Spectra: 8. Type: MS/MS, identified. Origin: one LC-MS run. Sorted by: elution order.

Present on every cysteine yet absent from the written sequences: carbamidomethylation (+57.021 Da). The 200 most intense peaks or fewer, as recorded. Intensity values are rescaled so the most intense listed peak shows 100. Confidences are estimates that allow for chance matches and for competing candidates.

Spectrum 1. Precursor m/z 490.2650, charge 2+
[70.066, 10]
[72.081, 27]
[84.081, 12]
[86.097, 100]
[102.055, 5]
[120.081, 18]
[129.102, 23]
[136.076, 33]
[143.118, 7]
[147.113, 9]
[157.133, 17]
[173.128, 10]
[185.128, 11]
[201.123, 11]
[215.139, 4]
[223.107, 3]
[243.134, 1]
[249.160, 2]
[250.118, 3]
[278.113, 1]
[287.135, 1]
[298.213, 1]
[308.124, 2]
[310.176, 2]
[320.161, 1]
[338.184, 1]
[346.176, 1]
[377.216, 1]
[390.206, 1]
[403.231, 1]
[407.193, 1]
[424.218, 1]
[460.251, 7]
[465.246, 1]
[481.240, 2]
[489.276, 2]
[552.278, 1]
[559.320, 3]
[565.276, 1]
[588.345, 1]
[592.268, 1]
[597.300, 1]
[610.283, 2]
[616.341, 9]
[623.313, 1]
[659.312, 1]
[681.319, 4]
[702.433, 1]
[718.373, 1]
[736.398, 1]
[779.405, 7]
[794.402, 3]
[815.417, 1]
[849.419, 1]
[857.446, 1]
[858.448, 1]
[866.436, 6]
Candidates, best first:
- ALLAEGNYK at M+1 [85%]
- none of these [15%]
Molecular formula: C44H71N11O14
Calculated mass: 977.5182 Da
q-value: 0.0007
Order not shown by the fragments: A1-L2
Peak labels: 84.081 Imm-K-NH3, 86.097 Imm-L/I, 102.055 Imm-E, 129.102 y1-H2O, 136.076 Imm-Y, 147.113 y1, 157.133 a2, 185.128 b2, 250.118 int(NY-CO), 278.113 int(NY), 298.213 b3, 310.176 y2, 407.193 y3-NH3, 424.218 y3, 481.240 y4, 592.268 y5-H2O, 610.283 y5, 681.319 y6, 794.402 y7

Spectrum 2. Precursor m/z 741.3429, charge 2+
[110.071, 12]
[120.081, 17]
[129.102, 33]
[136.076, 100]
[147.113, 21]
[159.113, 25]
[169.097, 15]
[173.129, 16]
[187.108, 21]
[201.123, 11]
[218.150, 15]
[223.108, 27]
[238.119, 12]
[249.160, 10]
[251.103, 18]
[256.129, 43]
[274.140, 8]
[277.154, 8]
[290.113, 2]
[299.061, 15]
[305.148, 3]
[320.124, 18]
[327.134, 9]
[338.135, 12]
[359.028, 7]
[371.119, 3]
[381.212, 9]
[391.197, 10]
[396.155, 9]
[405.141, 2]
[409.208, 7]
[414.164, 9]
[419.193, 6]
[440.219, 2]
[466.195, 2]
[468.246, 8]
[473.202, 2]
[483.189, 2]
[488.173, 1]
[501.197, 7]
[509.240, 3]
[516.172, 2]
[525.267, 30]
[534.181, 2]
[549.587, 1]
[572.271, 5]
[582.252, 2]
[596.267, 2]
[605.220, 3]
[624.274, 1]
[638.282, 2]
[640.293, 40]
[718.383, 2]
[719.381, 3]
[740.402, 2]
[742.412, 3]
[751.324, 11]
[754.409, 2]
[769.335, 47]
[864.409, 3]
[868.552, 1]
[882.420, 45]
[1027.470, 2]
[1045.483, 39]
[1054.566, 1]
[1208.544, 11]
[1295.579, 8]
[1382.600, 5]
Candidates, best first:
- VSSYYIEN(+0.98)GSYAK [99%]
Molecular formula: C67H96N14O24
Calculated mass: 1480.6722 Da
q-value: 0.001
Order not shown by the fragments: none
Peak labels: 129.102 y1-H2O, 136.076 Imm-Y, 147.113 y1, 159.113 a2, 169.097 b2-H2O, 187.108 b2, 201.123 y2-NH3, 218.150 y2, 223.108 int(SY-CO), 249.160 int(YI-CO), 251.103 int(SY), 256.129 b3-H2O, 274.140 b3, 277.154 int(YI), 320.124 int(SSY-H2O), 327.134 int(YY), 338.135 int(SSY), 381.212 y3, 396.155 int(SYY-H2O), 414.164 int(SYY), 419.193 b4-H2O, 440.219 int(YYI), 468.246 y4, 501.197 int(SSYY), 525.267 y5, 582.252 b5-H2O, 596.267 y10-NH3++, 640.293 y6, 751.324 y7-H2O, 769.335 y7, 864.409 y8-H2O, 882.420 y8, 1027.470 y9-H2O, 1045.483 y9, 1208.544 y10, 1295.579 y11, 1382.600 y12

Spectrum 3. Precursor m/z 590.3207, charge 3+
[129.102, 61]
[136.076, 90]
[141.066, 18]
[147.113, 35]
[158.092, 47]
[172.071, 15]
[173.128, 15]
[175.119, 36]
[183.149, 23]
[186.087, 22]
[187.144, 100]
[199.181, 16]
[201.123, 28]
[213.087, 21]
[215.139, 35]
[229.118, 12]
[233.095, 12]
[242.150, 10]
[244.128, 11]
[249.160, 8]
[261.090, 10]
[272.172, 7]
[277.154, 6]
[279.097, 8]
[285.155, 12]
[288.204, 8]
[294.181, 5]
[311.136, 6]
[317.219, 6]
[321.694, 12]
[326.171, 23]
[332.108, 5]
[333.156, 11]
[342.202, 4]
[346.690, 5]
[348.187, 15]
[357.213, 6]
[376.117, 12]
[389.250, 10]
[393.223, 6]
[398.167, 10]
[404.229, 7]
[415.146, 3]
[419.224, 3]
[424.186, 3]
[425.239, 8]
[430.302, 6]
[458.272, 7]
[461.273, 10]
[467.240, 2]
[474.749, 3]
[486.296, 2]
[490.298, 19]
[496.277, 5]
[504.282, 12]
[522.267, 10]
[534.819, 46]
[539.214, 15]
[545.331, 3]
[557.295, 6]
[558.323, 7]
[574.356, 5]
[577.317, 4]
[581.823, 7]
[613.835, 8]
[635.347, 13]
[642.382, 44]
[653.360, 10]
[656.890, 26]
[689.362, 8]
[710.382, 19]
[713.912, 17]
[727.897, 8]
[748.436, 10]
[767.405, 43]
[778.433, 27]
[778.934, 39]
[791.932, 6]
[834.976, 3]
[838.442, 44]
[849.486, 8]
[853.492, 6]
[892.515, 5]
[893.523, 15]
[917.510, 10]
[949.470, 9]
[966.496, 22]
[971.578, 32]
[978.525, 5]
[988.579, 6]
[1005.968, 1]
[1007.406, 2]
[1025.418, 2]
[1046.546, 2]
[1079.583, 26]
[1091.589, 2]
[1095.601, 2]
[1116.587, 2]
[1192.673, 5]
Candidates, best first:
- NAFDKIIQAGGYTTIR at M+1 [99%]
Molecular formula: C79H126N22O24
Calculated mass: 1766.9315 Da
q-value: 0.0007
Order not shown by the fragments: N1-A2, D4-K5
Peak labels: 136.076 Imm-Y, 158.092 a2, 175.119 y1, 186.087 b2, 288.204 y2, 333.156 b3, 346.690 y6-H2O++, 357.213 int(DKI), 389.250 y3, 474.749 y9-H2O++, 490.298 y4, 504.282 int(FDKI), 635.347 y5-H2O, 653.360 y5, 689.362 b6, 710.382 y6, 767.405 y7, 791.932 y14++, 838.442 y8, 949.470 y9-NH3, 966.496 y9, 1079.583 y10, 1192.673 y11

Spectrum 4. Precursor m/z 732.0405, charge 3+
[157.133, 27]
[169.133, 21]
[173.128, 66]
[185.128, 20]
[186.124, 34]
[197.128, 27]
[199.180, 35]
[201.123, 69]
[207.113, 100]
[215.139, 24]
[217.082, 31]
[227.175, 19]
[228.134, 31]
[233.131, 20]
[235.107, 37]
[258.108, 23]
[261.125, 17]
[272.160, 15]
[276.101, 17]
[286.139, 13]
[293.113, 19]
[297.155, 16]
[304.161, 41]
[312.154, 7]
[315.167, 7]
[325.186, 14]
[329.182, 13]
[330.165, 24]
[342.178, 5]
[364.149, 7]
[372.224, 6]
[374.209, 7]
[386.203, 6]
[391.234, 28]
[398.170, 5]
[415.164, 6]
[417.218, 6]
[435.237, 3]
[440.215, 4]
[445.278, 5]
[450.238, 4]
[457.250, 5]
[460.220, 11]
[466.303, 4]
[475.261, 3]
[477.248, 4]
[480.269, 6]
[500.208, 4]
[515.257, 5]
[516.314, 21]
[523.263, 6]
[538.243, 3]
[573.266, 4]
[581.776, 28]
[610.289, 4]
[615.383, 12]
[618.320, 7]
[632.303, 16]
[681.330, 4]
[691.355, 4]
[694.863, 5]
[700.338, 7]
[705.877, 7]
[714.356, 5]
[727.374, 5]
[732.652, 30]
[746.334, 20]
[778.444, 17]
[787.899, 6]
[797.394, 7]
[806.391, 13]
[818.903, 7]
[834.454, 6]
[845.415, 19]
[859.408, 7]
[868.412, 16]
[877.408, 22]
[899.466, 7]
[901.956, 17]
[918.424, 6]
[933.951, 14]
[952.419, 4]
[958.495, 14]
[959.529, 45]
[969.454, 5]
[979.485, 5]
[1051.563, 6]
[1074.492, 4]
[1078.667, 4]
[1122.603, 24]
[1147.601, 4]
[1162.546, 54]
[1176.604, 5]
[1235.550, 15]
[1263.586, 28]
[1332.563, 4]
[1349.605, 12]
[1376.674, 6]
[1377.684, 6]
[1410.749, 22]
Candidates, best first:
- SFYEAGKPVYCIYVAIGQK at M+1 [95%]
Molecular formula: C103H153N23O28S
Calculated mass: 2192.0976 Da
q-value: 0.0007
Order not shown by the fragments: S1-F2, E4-K7, P8-V9, C11-I12, I16-K19
Peak labels: 207.113 a2, 235.107 b2, 315.167 y3-NH3, 398.170 b3, 445.278 y4, 516.314 y5, 615.383 y6, 705.877 y12++, 778.444 y7, 979.485 b9, 1051.563 y9, 1410.749 y12

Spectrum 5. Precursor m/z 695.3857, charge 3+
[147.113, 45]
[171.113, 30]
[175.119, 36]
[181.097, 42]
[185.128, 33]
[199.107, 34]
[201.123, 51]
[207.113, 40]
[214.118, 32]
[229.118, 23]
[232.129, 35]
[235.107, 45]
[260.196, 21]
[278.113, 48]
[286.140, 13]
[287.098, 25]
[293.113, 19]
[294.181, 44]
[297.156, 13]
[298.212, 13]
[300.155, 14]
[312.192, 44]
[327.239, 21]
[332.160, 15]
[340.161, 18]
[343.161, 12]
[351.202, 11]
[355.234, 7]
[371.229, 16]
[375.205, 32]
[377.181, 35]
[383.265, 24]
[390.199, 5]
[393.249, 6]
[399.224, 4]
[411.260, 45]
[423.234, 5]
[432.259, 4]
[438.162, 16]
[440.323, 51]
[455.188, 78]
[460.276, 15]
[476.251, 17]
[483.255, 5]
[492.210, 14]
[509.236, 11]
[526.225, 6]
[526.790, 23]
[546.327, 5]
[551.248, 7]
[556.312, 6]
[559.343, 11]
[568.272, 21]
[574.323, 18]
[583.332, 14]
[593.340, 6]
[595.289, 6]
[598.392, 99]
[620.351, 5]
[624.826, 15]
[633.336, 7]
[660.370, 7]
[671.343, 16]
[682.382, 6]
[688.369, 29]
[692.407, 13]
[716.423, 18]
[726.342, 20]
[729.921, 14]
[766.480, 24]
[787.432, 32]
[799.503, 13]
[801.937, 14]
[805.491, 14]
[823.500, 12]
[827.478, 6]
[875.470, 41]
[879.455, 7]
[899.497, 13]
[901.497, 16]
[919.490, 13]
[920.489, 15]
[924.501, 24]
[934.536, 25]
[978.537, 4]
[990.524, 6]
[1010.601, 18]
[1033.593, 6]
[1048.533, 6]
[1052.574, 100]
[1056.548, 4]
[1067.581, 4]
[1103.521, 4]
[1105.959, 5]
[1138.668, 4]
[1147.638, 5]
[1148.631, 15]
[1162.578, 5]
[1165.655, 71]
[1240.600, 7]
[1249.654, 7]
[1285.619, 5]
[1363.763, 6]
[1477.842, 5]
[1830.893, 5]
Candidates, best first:
- KVVISAPAGNDLPTIVYNVN [99%]
Molecular formula: C94H154N24O29
Calculated mass: 2083.1314 Da
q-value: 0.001
Order not shown by the fragments: K1-V3, S5-A6, P7-A8, N10-D11, P13-T14, I15-V16, Y17-N18, V19-N20
Peak labels: 214.118 y2-H2O, 232.129 y2, 287.098 int(GND), 294.181 int(LPT-H2O), 297.156 int(APAG), 312.192 int(LPT), 327.239 b3, 340.161 int(PAGN), 343.161 int(NDL), 371.229 int(VISA), 377.181 int(VYN), 411.260 int(PTIV), 440.323 b4, 455.188 int(PAGND), 460.276 b10-H2O++, 476.251 int(VYNV), 492.210 y4-NH3, 509.236 y4, 526.790 b11++, 568.272 int(PAGNDL), 574.323 b12-H2O++, 583.332 b12++, 598.392 b6, 682.382 b14++, 688.369 int(PTIVYN), 729.921 b15-H2O++, 766.480 b8, 805.491 b9-H2O, 823.500 b9, 919.490 y8, 920.489 y8 isotope, 1052.574 b11, 1147.638 b12-H2O, 1148.631 b12-NH3, 1165.655 b12, 1363.763 b14

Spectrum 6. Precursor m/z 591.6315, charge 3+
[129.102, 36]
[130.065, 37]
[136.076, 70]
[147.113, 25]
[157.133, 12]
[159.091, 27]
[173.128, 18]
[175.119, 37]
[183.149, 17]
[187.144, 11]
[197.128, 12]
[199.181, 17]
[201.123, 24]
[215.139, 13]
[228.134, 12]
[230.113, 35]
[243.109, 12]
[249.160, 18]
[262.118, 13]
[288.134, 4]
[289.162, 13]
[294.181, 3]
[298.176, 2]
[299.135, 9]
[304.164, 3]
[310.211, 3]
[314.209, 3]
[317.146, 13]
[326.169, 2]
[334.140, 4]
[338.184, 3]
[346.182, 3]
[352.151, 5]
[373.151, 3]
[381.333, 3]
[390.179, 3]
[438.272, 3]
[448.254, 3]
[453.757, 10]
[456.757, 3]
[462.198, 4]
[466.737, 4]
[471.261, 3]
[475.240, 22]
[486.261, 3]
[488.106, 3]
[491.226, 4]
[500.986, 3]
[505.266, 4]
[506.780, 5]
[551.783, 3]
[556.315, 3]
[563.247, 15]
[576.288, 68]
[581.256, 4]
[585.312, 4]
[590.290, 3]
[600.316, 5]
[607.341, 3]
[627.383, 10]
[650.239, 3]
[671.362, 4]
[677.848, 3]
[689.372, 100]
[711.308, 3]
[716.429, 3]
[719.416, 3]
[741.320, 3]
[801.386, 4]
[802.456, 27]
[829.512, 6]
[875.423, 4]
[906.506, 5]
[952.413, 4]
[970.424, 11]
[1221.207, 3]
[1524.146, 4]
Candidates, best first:
- TQSYTFNQLLTWNR at M+1 [99%]
Molecular formula: C80H118N22O24
Calculated mass: 1770.8689 Da
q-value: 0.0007
Order not shown by the fragments: T1-Q2, Y4-T5, F6-Q8
Peak labels: 136.076 Imm-Y, 159.091 Imm-W, 175.119 y1, 187.144 int(LT-CO), 197.128 int(LT-H2O), 215.139 int(LT), 230.113 b2, 243.109 int(NQ), 262.118 int(FN), 288.134 int(TW), 289.162 y2, 299.135 b3-H2O, 317.146 b3, 334.140 int(SYT-H2O), 352.151 int(SYT), 390.179 int(FNQ), 456.757 y7-H2O++, 462.198 b4-H2O, 475.240 y3, 491.226 int(TFNQ), 563.247 b5-H2O, 576.288 y4, 581.256 b5, 671.362 y5-H2O, 689.372 y5, 802.456 y6, 952.413 b8-H2O, 970.424 b8

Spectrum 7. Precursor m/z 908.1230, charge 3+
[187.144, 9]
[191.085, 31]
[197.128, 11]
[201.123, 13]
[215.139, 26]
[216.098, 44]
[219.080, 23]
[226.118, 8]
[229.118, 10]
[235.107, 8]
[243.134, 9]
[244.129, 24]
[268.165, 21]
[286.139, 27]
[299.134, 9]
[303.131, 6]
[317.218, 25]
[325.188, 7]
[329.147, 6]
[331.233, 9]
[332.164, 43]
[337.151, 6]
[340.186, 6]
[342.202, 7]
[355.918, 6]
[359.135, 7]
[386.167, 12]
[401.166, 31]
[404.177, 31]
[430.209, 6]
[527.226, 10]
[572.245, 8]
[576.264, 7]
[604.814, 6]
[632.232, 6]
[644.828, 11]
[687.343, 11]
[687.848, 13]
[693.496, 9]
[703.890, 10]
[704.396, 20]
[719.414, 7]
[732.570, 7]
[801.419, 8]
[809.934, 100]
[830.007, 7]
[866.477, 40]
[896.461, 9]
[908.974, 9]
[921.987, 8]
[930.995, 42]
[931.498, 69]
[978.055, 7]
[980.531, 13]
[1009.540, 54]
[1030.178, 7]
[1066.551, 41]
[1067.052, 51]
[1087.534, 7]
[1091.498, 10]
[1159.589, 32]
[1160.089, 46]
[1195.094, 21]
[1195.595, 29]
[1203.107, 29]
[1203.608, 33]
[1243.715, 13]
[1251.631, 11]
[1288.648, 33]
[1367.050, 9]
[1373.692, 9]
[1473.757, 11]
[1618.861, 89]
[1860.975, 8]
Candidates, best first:
- TSQSWDGVELPDYFQGRPELVAVK at M+1 [90%]
Molecular formula: C123H185N31O39
Calculated mass: 2720.3446 Da
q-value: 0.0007
Order not shown by the fragments: T1-Q3, D6-G7, P11-D12, F14-V21, A22-K24
Peak labels: 286.139 int(GVE), 299.134 b3-H2O, 303.131 int(SQS), 317.218 y3, 340.186 int(ELP), 342.202 int(VEL), 359.135 int(WDG), 386.167 b4-H2O, 401.166 int(DGVE), 404.177 b4, 572.245 b5-H2O, 703.890 y12++, 704.396 y12++ isotope, 801.419 y14-NH3++, 809.934 y14++, 866.477 y15++, 921.987 y16-H2O++, 930.995 y16++, 931.498 y16++ isotope, 980.531 y17++, 1066.551 y19++, 1067.052 y19++ isotope, 1159.589 y20++, 1160.089 y20++ isotope, 1203.107 y21++, 1203.608 y21++ isotope, 1243.715 y11, 1618.861 y14, 1860.975 y16

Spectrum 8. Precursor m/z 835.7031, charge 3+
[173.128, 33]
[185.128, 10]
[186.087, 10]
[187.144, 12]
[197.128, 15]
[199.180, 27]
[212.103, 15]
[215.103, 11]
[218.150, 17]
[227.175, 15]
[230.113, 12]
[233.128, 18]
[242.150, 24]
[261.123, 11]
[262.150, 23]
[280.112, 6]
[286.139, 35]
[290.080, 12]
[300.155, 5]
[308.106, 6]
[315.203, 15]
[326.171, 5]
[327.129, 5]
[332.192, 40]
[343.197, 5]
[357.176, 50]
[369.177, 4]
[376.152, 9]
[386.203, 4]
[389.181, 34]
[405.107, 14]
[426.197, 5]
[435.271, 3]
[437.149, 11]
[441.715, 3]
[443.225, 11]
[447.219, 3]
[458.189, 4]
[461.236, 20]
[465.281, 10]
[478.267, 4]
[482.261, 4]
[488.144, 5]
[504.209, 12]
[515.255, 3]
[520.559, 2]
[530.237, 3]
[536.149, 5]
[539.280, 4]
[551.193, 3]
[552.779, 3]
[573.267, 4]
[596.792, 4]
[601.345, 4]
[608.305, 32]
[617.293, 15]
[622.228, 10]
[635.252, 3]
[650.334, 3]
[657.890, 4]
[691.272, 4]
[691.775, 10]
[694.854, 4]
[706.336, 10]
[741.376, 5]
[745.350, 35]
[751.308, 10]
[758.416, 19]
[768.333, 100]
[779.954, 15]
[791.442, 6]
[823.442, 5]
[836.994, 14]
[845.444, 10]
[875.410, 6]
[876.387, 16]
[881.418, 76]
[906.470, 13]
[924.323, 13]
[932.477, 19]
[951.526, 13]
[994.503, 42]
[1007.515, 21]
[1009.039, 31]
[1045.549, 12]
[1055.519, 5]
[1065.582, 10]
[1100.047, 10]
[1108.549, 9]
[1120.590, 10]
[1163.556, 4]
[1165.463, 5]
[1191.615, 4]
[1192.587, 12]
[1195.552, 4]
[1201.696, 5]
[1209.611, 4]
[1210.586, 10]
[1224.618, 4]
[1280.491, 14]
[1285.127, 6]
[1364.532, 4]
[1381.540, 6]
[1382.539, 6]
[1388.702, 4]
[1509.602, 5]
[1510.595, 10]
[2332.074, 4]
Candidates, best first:
- AGIDPYQMCEDTQLICFENAK at M+2 [95%]
Molecular formula: C106H163N27O37S3
Calculated mass: 2502.0865 Da
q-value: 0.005
Order not shown by the fragments: A1-I3, P5-Y6, C9-E10, A20-K21
Peak labels: 186.087 int(NA), 199.180 int(LI-CO), 212.103 int(TQ-H2O), 218.150 y2, 227.175 int(LI), 230.113 int(TQ), 233.128 int(PY-CO), 242.150 b3, 261.123 int(PY), 280.112 int(CF-CO), 286.139 int(GID), 290.080 int(CE), 308.106 int(CF), 326.171 int(IDP), 332.192 y3, 343.197 int(TQL), 357.176 b4, 376.152 int(DPY), 389.181 int(PYQ), 405.107 int(CED), 437.149 int(CFE), 443.225 y4-H2O, 461.236 y4, 504.209 int(DPYQ), 536.149 int(MCED), 551.193 int(CFEN), 552.779 y9-H2O++, 608.305 y5, 617.293 b6, 745.350 b7, 751.308 y6-NH3, 768.333 y6, 876.387 b8, 881.418 y7, 994.503 y8, 1165.463 b10, 1280.491 b11, 1381.540 b12, 1382.539 b12 isotope, 1509.602 b13, 1510.595 b13 isotope

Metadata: Protease used: trypsin. Spectra from Q Exactive HF.